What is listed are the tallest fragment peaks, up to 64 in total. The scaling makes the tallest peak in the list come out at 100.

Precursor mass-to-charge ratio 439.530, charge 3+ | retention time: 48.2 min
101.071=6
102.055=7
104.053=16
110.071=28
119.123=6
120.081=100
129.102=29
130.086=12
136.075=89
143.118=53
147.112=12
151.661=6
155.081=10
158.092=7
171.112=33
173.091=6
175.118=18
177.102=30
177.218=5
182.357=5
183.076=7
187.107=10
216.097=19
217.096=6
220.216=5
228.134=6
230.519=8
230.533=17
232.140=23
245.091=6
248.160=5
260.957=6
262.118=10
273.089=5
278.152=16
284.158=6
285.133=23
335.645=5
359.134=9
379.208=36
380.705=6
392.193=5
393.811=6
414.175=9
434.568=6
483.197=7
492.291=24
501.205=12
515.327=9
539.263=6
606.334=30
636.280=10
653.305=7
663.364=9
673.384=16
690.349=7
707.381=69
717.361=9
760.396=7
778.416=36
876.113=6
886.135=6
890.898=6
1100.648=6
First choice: FHESYNFNMK
Chance of being right: 0.99
Molecular formula: C60H81N15O17S | Bonds covered: 8 of 9 | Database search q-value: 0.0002 | Protein match: Histone acetyltransferase KAT7 (KAT7, O95251) | Position in protein: 175-184 | Observed mass: 1315.568 Da
Peaks accounted for: 147.112 y1, 278.152 y2, 392.193 y3, 539.263 y4, 653.305 y5, 285.133 b2, 414.175 b3, 501.205 b4, 129.102 y1-H2O, 130.086 y1-NH3, 636.280 y5-NH3, 483.197 b4-H2O, 102.055 imm(E), 104.053 imm(M), 110.071 imm(H), 120.081 imm(F), 136.075 imm(Y)

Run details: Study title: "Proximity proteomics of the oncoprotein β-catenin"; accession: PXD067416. The sample was prepared from Homo sapiens. Recorded for this sample: strain: HEK293T; material: cells, streptavidin pull-down of biotinylated proteins; treatment: biotin; dose: 500 µM biotin; time: 3 h biotin labelling; medium: DMEM with 10% fetal bovine serum. For digestion, trypsin was used. Setup: LTQ Orbitrap Velos, HCD.